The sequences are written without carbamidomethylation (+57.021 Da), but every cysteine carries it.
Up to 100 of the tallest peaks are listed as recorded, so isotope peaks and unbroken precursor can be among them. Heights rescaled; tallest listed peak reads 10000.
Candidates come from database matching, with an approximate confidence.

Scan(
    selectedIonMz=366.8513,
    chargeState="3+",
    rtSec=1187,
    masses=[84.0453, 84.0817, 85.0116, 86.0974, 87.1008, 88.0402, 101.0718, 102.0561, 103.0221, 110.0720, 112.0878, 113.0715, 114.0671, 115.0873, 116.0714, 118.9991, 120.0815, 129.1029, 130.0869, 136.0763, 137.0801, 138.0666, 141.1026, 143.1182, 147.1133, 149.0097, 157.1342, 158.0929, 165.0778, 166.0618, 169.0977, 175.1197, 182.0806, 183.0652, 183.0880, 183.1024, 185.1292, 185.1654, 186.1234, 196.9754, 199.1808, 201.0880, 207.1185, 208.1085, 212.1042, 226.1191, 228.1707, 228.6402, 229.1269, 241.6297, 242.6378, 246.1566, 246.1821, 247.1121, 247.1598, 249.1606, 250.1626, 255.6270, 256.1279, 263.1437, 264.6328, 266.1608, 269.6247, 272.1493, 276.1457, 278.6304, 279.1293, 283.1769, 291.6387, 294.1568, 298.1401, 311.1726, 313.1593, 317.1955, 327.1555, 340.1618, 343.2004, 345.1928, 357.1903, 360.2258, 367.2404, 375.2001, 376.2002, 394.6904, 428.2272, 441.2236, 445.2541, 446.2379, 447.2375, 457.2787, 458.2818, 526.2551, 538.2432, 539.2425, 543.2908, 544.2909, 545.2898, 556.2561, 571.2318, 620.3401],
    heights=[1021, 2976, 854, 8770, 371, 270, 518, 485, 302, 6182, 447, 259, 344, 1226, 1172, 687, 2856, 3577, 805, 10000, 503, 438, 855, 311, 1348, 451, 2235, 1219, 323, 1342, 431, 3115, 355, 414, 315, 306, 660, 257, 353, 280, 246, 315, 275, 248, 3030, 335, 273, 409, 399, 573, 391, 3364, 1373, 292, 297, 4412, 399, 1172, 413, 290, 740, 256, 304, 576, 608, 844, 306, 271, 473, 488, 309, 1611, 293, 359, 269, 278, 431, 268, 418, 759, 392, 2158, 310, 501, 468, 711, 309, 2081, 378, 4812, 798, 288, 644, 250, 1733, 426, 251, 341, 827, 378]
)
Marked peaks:
y1 +R 175.1197
y2 +A 246.1566
y3 +E 375.2001
y4 +A 446.2379
y5 +P 543.2908
y5^2+ 272.1493
b1 +[+27.9949]-H 166.0618
b2 +K 294.1568
b3 +F 441.2236
b4 +D 556.2561
b4^2+ 278.6304
b5^2+ +P 327.1555
y1-17 158.0929
y3-18 357.1903
y4-18 428.2272
y5-18^2+ 263.1437
b2-18 276.1457
b4-18 538.2432
b4-18^2+ 269.6247
a1 138.0666
a2 266.1608
int(PAE) 298.1401
immonium E-18 84.0453
immonium K-17 84.0817
immonium D 88.0402
immonium E 102.0561
immonium H 110.0720
immonium R-17 112.0878
immonium F 120.0815
y2 13C 247.1598
b4^2+ 13C 279.1293
y3 13C 376.2002
y4 13C 447.2375
b4-18 13C 539.2425
y5 13C 544.2909
y5 13C2 545.2898
Best candidate: [+27.9949]-HKFDPAEAR
Confidence in the match: strong
PTMs: formylation on the N-terminus; Chemical formula: C48H71N15O15; Backbone bonds with an ion: 8 of 8; Organism: Kuenenia stuttgartiensis

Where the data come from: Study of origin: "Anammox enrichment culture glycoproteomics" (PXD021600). Organisms in this study: Candidatus Kuenenia stuttgartensis and Candidatus Brocadia sapporoensis. The digesting enzyme was trypsin. Peptides were fragmented with HCD and the spectra were recorded on Q Exactive.